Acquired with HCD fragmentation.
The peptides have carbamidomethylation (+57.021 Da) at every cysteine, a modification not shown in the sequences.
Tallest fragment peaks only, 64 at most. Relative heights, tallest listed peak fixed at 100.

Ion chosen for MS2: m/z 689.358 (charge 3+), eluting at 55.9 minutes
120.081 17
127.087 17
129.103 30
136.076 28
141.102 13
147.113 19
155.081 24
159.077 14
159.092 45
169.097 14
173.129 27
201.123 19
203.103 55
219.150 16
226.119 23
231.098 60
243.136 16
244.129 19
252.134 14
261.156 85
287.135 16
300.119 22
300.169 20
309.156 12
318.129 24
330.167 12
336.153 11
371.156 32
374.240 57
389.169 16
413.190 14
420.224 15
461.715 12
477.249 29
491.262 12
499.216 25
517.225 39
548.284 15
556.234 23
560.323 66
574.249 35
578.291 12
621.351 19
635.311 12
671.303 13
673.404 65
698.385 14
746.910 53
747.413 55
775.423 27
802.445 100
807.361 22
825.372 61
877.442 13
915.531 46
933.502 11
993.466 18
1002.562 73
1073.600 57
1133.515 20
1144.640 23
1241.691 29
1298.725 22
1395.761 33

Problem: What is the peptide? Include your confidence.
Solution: TESAQGPPGPAASLELWLNK (0.99)

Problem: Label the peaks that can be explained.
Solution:
127.087	internal GP-CO
129.103	y1-H2O
141.102	internal PA-CO
147.113	y1
155.081	internal GP
159.077	internal SA
159.092	immonium W
169.097	internal PA
173.129	internal SL-CO
201.123	internal SL
203.103	a2
226.119	internal GPA
231.098	b2
243.136	internal LE
244.129	y2-NH3
252.134	internal GPP
261.156	y2
287.135	internal SAQ
300.119	b3-H2O
300.169	internal LW
309.156	internal GPPG
318.129	b3
330.167	internal SLE
371.156	b4-H2O
374.240	y3
389.169	b4
420.224	internal PPGPA
491.262	internal PPGPAA
499.216	b5-H2O
517.225	b5
556.234	b6-H2O
560.323	y4
574.249	b6
621.351	y11²⁺
671.303	b7
673.404	y5
698.385	y13²⁺
746.910	y14²⁺
747.413	y14²⁺+i
775.423	y15²⁺
802.445	y6
807.361	b9-H2O
825.372	b9
915.531	y7
993.466	b11
1002.562	y8
1073.600	y9
1133.515	b13-H2O
1144.640	y10
1241.691	y11
1298.725	y12
1395.761	y13